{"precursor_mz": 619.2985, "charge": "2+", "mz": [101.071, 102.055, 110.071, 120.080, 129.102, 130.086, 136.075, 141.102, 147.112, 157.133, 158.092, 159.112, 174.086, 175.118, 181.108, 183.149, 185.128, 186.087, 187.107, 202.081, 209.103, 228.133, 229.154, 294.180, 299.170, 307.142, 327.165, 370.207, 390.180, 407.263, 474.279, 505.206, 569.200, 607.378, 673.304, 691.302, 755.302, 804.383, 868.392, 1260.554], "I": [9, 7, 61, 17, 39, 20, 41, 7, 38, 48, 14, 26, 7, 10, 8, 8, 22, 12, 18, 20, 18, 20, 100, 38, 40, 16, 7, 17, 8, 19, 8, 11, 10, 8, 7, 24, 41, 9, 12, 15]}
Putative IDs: {"ALNALSVDM(ox)C(cam)K": "very high"}
PTMs: oxidation on M9 and carbamidomethylation on C10
Calculated monoisotopic mass: 1236.5842 Da
Precursor mass error: -1.5 ppm
Explained intensity: 40%
Precursor neutral mass: 1236.582 Da
Residues whose order the peaks leave open: A1-L2, S6-V7, D8-M9
Peak labels: 129.102 (y1-H2O), 130.086 (y1-NH3), 147.112 (y1), 157.133 (a2), 185.128 (b2), 299.170 (b3), 307.142 (y2), 370.207 (b4), 390.180 (y3-CH4SO), 505.206 (y4-CH4SO), 569.200 (y4), 691.302 (y6-CH4SO), 755.302 (y6), 868.392 (y7)

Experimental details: The proteins had been digested by trypsin. Mass spectrometer used: Q Exactive. Where isotope peaks gave a fragment's charge, it was converted to its singly charged m/z.